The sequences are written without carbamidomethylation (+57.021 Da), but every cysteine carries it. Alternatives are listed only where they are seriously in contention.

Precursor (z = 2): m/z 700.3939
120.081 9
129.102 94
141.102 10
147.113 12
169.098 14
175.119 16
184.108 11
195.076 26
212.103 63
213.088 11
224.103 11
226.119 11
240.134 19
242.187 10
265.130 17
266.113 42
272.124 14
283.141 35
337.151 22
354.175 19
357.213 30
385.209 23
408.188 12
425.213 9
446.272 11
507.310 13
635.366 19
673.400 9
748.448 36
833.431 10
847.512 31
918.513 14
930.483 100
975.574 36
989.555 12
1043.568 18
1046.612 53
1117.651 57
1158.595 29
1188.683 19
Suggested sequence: NPAAAQVIQGFRK
Est. probability: 99%
Mods: none
Calculated mass: 1398.7732 Da
Precursor mass error: +0.0 ppm
Share of listed intensity explained: 67%
Backbone bonds with an ion: 9 of 12
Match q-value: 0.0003
Protein: Uncharacterized protein (TDE_0843, Q73PF6)
Protein's organism: Treponema denticola
Order not shown by the fragments: N1-P2, G10-R12
Assignments:
120.081 9 imm F
129.102 94 y1-H2O
141.102 10 internal PA-CO
147.113 12 y1
169.098 14 internal PA
175.119 16 ?
184.108 11 a2
195.076 26 b2-NH3
212.103 63 b2
213.088 11 ?
224.103 11 ?
226.119 11 ?
240.134 19 internal PAA
242.187 10 ?
265.130 17 b3-H2O
266.113 42 b3-NH3
272.124 14 ?
283.141 35 b3
337.151 22 b4-NH3
354.175 19 b4
357.213 30 ?
385.209 23 ?
408.188 12 b5-NH3
425.213 9 b5
446.272 11 ?
507.310 13 y4
635.366 19 y5
673.400 9 ?
748.448 36 y6
833.431 10 ?
847.512 31 y7
918.513 14 ?
930.483 100 ?
975.574 36 y8
989.555 12 ?
1043.568 18 ?
1046.612 53 y9
1117.651 57 y10
1158.595 29 ?
1188.683 19 y11

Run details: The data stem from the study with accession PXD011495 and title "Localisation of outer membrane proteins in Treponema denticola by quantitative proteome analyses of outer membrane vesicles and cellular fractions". Sample from Treponema denticola ATCC 35405. Experimental condition: strain: ATCC 35405. Digested with trypsin. The peptide ions were fragmented by HCD; the mass spectrometer was Q Exactive.